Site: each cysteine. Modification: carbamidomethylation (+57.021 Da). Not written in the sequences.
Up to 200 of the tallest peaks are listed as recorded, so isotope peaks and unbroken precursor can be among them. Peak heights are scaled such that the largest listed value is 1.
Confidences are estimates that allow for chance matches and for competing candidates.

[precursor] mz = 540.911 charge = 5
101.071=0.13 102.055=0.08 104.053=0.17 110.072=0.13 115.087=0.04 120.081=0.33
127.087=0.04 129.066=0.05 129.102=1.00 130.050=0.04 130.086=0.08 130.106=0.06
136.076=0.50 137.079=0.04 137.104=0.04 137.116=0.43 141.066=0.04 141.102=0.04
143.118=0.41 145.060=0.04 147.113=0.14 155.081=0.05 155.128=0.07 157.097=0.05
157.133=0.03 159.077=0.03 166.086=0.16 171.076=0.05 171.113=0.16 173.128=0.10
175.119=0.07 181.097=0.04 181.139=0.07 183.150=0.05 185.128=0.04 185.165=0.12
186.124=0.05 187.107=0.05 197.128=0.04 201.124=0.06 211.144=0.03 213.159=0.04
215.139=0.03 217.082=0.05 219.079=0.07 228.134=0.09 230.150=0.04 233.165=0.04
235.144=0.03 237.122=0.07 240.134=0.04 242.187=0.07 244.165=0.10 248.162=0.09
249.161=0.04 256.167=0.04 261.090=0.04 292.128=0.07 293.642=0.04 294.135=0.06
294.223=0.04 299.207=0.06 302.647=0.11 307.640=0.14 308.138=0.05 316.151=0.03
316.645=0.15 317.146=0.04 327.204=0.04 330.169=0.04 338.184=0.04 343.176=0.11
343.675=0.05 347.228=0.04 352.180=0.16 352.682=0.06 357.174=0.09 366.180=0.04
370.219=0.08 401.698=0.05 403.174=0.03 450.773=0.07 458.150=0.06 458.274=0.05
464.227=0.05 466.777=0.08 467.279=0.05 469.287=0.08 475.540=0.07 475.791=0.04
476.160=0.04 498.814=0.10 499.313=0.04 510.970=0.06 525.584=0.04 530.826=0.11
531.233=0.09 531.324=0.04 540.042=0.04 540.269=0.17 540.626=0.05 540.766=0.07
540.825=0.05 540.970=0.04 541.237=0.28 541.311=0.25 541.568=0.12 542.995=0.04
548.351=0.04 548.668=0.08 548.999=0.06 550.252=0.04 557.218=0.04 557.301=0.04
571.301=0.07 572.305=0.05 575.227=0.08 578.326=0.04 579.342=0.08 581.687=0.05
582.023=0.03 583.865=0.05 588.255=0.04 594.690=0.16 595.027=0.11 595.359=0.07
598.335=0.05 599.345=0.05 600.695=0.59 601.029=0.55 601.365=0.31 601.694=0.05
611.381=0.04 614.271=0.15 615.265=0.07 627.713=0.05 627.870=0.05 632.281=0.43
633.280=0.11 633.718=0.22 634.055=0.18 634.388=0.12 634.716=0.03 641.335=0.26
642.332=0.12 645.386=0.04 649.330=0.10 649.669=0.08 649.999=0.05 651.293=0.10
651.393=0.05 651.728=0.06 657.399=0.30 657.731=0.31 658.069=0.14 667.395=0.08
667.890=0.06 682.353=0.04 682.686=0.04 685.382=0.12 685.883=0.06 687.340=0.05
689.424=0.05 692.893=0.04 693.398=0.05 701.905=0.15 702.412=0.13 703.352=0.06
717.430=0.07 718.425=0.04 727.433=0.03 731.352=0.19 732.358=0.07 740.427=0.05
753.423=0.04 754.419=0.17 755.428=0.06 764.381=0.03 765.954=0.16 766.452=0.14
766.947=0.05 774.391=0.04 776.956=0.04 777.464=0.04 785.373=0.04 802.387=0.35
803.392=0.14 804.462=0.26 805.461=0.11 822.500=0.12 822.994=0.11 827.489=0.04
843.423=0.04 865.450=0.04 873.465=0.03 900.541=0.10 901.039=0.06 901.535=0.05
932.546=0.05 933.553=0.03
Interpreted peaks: 101.071 (immonium Q); 102.055 (immonium E); 104.053 (immonium M); 129.102 (y1-H2O); 130.086 (y1-NH3); 130.106 (y1-H2O iso1); 147.113 (y1); 219.079 (a2); 228.134 (int. AVG); 230.150 (y2-H2O); 248.162 (y2); 256.167 (int. VGV); 307.640 (b5-H2O^2+); 316.645 (b5^2+); 317.146 (b5^2+ iso1); 327.204 (int. VAVG); 347.228 (y3); 357.174 (b6-H2O^2+); 366.180 (b6^2+); 401.698 (b7^2+); 403.174 (b3); 458.274 (y10-NH3^2+); 466.777 (y10^2+); 467.279 (y10^2+ iso1); 510.970 (y15^3+); 530.826 (y11^2+); 531.233 (b4); 531.324 (y11^2+ iso1); 548.668 (y16^3+); 548.999 (y16^3+ iso1); 581.687 (y17^3+); 582.023 (y17^3+ iso1); 600.695 (y18^3+); 601.029 (y18^3+ iso1); 601.365 (y18^3+ iso2); 601.694 (y18^3+ iso3); 614.271 (b5-H2O); 615.265 (b5-NH3); 632.281 (b5); 633.280 (b5 iso1); 633.718 (y19^3+); 634.055 (y19^3+ iso1); 634.388 (y19^3+ iso2); 657.399 (y20^3+); 657.731 (y20^3+ iso1); 658.069 (y20^3+ iso2); 692.893 (y14-H2O^2+); 693.398 (y14-NH3^2+); 701.905 (y14^2+); 702.412 (y14^2+ iso1); 703.352 (a6); 717.430 (y8); 731.352 (b6); 732.358 (b6 iso1); 765.954 (y15^2+); 766.452 (y15^2+ iso1); 766.947 (y15^2+ iso2); 774.391 (a7); 802.387 (b7); 803.392 (b7 iso1); 804.462 (y9); 805.461 (y9 iso1); 822.500 (y16^2+); 822.994 (y16^2+ iso1); 900.541 (y18^2+); 901.039 (y18^2+ iso1); 901.535 (y18^2+ iso2); 932.546 (y10); 933.553 (y10 iso1)
Likeliest peptide: DMRQTVAVGVIKNVEKKSGGAGKVTK
Confidence in the match: secure, 99%
Close rivals: n/a
PTMs: none | Formula: C115H206N36O36S | Theoretical neutral mass: 2699.5116 Da | Cleavages seen: 17 of 25 | Neutral mass: 2699.519 Da

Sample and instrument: Organism of origin: Homo sapiens. Experimental condition: strain: MCF-7; material: cell lysate; method: SILAC, Q Exactive; silac pair: MCF-7 vs MCF-7 control. Enzymatic digestion was performed using trypsin. Fragmented using HCD.